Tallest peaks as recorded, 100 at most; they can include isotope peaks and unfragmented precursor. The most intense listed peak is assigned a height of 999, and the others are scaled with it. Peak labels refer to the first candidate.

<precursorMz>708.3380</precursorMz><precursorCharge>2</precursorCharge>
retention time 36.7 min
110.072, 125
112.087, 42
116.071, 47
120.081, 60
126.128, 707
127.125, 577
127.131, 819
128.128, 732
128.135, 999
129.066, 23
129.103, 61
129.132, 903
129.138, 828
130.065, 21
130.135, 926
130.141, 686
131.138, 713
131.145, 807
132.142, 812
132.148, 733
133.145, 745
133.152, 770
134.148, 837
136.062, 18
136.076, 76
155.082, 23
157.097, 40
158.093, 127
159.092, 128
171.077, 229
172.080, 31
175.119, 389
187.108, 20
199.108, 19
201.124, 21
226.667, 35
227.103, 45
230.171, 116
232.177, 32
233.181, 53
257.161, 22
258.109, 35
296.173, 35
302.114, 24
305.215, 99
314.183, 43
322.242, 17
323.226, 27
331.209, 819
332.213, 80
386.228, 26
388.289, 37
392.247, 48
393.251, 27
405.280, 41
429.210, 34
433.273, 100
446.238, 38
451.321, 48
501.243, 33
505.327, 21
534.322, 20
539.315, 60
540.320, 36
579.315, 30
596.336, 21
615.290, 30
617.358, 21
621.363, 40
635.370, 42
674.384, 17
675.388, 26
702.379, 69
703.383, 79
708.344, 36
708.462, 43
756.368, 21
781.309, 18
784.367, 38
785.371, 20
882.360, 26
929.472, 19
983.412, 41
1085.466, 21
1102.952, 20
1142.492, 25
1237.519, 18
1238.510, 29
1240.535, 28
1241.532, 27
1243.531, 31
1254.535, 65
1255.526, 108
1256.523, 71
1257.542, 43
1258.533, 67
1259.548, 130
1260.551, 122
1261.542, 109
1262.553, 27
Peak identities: 112.087 imm(R-NH3) | 126.128 tag reporter | 127.125 tag reporter | 127.131 tag reporter | 128.128 tag reporter | 128.135 tag reporter | 129.103 int(GV-CO) | 129.132 tag reporter | 129.138 tag reporter | 130.135 tag reporter | 130.141 tag reporter | 131.138 tag reporter | 131.145 tag reporter | 132.142 tag reporter | 132.148 tag reporter | 133.145 tag reporter | 133.152 tag reporter | 134.148 tag reporter | 157.097 int(GV) | 158.093 y1-NH3 | 159.092 imm(W) | 175.119 y1 | 257.161 y2-NH3 | 302.114 int(WD) | 305.215 cleaved tag | 314.183 y3-NH3 | 331.209 y3 | 332.213 y3 13C | 405.280 a1 | 429.210 y4-NH3 | 433.273 b1 | 446.238 y4 | 534.322 b2 | 615.290 y5-NH3 | 617.358 b3-H2O | 635.370 b3 | 708.344 p²⁺ | 756.368 a4 | 781.309 y6 | 784.367 b4 | 785.371 b4 13C | 882.360 y7 | 983.412 y8 | 1085.466 b6 | 1142.492 b7
Ranked matches:
1. [TMTpro]-QTTC[Methylthio]WDGVR (almost certain, 99%)
Mass error: -3.1 ppm
Intensity explained: 85%
Cleavages seen: 8 of 8
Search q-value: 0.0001
Protein match: Thymocyte nuclear protein 1 (THYN1, Q9P016)
Protein positions: 86-94
Taxon: Homo sapiens
Precursor neutral mass: 1414.661 Da
Residues the ladder does not order: none

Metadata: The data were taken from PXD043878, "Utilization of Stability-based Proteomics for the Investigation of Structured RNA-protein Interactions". The sample derives from Homo sapiens. LNCaP nuclear lysates treated with RNA ligands; SPROX, TPP or triple helix pulldown; iFASP digestion, TMT 16-plex labelling, offline C18 cleanup; LC-MS/MS on Orbitrap Exploris 480. The sample: strain: LNCaP; material: nuclear lysate. Proteolysis: trypsin. Instrument: Orbitrap Exploris 480 (fragmentation by HCD).